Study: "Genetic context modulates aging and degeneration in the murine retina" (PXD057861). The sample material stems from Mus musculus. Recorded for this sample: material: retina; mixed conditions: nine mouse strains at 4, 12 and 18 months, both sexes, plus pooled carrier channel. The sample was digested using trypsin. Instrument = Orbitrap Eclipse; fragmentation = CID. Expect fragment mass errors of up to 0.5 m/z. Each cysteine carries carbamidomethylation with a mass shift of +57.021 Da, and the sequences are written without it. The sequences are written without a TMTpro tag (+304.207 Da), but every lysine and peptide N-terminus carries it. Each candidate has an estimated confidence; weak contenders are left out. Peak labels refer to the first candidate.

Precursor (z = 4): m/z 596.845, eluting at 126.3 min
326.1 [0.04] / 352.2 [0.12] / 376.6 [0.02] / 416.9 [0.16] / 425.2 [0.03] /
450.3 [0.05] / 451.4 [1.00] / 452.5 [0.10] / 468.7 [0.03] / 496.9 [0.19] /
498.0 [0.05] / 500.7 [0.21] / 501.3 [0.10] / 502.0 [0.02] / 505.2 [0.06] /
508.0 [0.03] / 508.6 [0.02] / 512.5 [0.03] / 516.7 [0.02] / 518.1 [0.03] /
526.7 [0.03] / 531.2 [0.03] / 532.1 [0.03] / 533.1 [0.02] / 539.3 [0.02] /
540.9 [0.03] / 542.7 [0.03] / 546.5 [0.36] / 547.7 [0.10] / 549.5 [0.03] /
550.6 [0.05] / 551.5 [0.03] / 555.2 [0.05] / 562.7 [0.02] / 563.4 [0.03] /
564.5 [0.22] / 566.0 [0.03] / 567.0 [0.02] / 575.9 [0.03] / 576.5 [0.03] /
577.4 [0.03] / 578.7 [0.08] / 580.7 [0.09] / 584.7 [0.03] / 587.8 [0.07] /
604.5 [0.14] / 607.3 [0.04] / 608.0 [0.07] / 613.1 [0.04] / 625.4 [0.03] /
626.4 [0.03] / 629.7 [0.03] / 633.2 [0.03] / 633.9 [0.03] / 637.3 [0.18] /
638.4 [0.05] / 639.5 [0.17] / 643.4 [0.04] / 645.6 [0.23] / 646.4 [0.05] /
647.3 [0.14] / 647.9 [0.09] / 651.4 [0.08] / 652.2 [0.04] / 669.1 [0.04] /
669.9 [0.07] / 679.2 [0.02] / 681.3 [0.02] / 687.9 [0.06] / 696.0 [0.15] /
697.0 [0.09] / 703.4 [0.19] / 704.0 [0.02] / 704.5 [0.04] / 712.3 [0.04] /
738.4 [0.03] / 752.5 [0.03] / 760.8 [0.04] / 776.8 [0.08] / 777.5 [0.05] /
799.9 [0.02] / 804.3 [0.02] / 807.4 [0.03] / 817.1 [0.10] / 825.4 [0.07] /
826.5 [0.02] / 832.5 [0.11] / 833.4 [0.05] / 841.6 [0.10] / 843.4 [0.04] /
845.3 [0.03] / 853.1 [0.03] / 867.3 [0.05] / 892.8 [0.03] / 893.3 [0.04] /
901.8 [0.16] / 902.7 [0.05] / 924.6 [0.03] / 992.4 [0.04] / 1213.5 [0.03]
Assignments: y1 451.4, y2 564.5, y3 651.4, y4 752.5, y9^2 647.3, y12^2 841.6, b3 604.5, b4 703.4, b4^2 352.2, b5 832.5, b5^2 416.9, b6^2 496.9, b10^2 696.0, b12^2 817.1, b9-H2O^2 637.3, y2-H2O or b7^2 546.5, y1 isotope 452.5, y3 isotope 652.2, b5 isotope 833.4
Proposed peptide: AEVVECVSLVELTSLK (almost certain, 99%)
Modified residues: only the fixed ones | Chemical formula: C93[13C]14H184N20[15N]4O33S | Calculated mass: 2383.3529 Da | Share of listed intensity explained: 47% | Backbone bonds with an ion: 10 of 15 | From protein: Adenine phosphoribosyltransferase (Aprt, P08030) | Order not fixed by the main ion series: A1-V3, S8-V10, E11-L12